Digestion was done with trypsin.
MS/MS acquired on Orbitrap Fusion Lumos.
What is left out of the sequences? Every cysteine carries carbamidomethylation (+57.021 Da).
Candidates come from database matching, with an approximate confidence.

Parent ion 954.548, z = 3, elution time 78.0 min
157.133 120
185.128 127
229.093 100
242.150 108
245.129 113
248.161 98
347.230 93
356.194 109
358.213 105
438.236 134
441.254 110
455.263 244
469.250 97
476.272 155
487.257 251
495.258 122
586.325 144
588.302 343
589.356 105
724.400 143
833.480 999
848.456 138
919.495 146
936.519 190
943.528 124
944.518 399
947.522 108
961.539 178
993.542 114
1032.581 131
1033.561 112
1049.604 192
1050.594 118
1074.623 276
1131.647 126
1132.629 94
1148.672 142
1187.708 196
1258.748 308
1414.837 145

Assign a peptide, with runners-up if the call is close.
1. ALGNVGPVDLLVNNAGVALLQPFLEVTK (99%)

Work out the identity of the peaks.
248.161	y2
347.230	y3
476.272	y4
589.356	y5
833.480	y7
961.539	y8
1074.623	y9
1187.708	y10
1258.748	y11
1414.837	y13
185.128	b2
242.150	b3
356.194	b4
455.263	b5
936.519	b10
1049.604	b11
1148.672	b12
943.528	y8-H2O
944.518	y8-NH3
438.236	b5-NH3
495.258	b6-NH3
919.495	b10-NH3
1032.581	b11-NH3
1131.647	b12-NH3
157.133	a2
229.093	internal-NN
245.129	internal-PF
358.213	internal-PFL
487.257	internal-PFLE
586.325	internal-PFLEV